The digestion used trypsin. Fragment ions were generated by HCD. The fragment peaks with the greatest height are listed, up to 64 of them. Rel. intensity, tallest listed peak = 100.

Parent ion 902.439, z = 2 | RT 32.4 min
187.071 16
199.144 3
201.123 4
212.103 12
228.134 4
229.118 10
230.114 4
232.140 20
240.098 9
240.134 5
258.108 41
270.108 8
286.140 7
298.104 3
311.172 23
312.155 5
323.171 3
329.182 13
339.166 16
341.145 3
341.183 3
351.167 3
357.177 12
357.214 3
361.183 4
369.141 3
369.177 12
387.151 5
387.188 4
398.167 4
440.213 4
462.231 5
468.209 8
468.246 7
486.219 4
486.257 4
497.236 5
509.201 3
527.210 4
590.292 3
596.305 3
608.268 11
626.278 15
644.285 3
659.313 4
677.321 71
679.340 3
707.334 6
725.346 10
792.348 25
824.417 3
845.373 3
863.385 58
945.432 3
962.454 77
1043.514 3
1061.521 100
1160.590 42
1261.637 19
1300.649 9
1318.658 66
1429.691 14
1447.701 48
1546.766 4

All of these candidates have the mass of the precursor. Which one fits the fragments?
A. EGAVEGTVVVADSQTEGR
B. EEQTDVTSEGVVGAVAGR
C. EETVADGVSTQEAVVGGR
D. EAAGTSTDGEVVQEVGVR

Selected: A, EGAVEGTVVVADSQTEGR. Count of matched b and y ions: 19 for A, 2 for B, 1 for C and 0 for D.

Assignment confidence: 0.99
Identified fragments: y2 +GR 232.140; y3 +E 361.183; y4 +T 462.231; y5 +Q 590.292; y6 +S 677.321; y7 +D 792.348; y8 +A 863.385; y9 +V 962.454; y10 +V 1061.521; y11 +V 1160.590; y12 +T 1261.637; y13 +G 1318.658; y14 +E 1447.701; y15 +V 1546.766; b2 +EG 187.071; b3 +A 258.108; b4 +V 357.177; b5 +E 486.219; b7 +GT 644.285; y6-H2O 659.313; y8-H2O 845.373; y9-NH3 945.432; y10-H2O 1043.514; y13-H2O 1300.649; y14-H2O 1429.691; b3-H2O 240.098; b4-H2O 339.166; b5-H2O 468.209; b7-H2O 626.278; b8-H2O 725.346; b9-H2O 824.417; a3 230.114; a4 329.182; internal-VV 199.144; internal-TV 201.123; internal-GAV 228.134; internal-VE 229.118; internal-VEG 286.140; internal-GTVV 357.214; internal-VEGT 387.188